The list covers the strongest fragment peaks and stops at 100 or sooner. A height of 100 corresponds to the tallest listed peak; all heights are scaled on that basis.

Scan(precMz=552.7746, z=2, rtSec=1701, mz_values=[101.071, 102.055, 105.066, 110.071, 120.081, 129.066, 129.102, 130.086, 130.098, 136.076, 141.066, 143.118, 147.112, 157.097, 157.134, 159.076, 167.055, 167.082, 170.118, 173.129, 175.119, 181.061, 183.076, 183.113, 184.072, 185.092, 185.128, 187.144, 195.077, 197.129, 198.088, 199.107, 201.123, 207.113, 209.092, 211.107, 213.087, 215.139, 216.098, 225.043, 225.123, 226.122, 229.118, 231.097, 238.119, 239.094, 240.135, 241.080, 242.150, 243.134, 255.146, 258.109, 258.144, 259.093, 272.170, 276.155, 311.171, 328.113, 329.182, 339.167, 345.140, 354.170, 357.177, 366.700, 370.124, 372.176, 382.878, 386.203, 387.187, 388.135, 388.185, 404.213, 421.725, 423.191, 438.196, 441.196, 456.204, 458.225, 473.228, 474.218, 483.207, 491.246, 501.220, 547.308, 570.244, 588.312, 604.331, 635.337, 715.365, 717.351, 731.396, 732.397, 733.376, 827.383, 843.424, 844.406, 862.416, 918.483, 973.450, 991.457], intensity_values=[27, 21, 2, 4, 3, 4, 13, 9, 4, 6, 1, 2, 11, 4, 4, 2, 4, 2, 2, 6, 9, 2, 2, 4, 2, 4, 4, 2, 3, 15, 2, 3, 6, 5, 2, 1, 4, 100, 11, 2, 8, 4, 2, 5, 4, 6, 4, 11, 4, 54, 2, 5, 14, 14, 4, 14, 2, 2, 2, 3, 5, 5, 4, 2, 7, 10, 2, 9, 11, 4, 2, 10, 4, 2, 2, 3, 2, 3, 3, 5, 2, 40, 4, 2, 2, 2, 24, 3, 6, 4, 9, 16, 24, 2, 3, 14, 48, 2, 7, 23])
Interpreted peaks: y1 +K 147.112 | y2 +E 276.155 | y3 +Q 404.213 | y4 +S 491.246 | y5 +L 604.331 | y6 +E 733.376 | y7 +E 862.416 | y8 +E 991.457 | b2 +LE 243.134 | b3 +E 372.176 | b4 +E 501.220 | y1-H2O 129.102 | y1-NH3 130.086 | y2-H2O 258.144 | y3-H2O 386.203 | y3-NH3 387.187 | y4-NH3 474.218 | y6-H2O 715.365 | y7-H2O 844.406 | y8-H2O 973.450 | b2-H2O 225.123 | b3-H2O 354.170 | b4-H2O 483.207 | a2 215.139 | a4 473.228 | internal LS-CO 173.129 | internal LS-H2O 183.113 | internal SQ-H2O 198.088 | internal LS 201.123 | internal SQ 216.098 | internal EE-CO 231.097 | internal EE-H2O 241.080 | internal QE 258.109 | internal EE 259.093 | internal LSQ-H2O 311.171 | internal LSQ 329.182 | internal SQE 345.140 | internal EEE-H2O 370.124 | internal EEE 388.135 | internal ELSQ 458.225 | Q immonium 101.071 | E immonium 102.055
Suggested sequence: LEEELSQEK (confidence 0.99)
Modified residues: none; Precursor mass error: +0.0 ppm; Explained intensity: 75%; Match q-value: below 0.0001; Neutral mass: 1103.535 Da; Stretches of unproven order: none

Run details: The sample was obtained from Drosophila melanogaster. The protease here was trypsin. Note that the data were acquired on Q Exactive with HCD fragmentation.